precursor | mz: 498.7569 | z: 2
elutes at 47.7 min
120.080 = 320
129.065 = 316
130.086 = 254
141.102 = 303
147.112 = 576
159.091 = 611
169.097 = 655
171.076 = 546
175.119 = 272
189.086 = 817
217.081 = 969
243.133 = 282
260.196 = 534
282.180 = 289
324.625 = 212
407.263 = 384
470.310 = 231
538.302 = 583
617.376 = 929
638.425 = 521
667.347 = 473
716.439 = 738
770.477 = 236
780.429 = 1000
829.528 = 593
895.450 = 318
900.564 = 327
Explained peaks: y6 at 780.43, b2 at 217.08, a2 at 189.09, y4 at 538.30, y1 at 147.11, y2 at 260.20, y5 at 667.35, y3 at 407.26, imm F at 120.08, y7 at 895.45, internal LE at 243.13, y1-NH3 at 130.09
Suggested sequence: TDLEMFLK, 99%
Modified residues: none
Formula: C45H73N9O14S
Calculated mass: 995.4998 Da
Error: -0.5 ppm
Share of listed intensity explained: 49%
Backbone bonds with an ion: 7 of 7
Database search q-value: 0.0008
Source protein: DRBM domain-containing protein (rde-4, G5EBF5)
Protein's organism: Caenorhabditis elegans
Measured neutral mass: 995.499 Da

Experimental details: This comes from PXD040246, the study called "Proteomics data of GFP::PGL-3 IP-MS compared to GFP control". The sample analysed here came from Caenorhabditis elegans. The sample: material: embryos; treatment: heat stress (26 °C); extract: GFP-Trap immunoprecipitation. Peptides were produced with trypsin as the protease. MS instrument: Orbitrap Exploris 480 | fragmentation: HCD.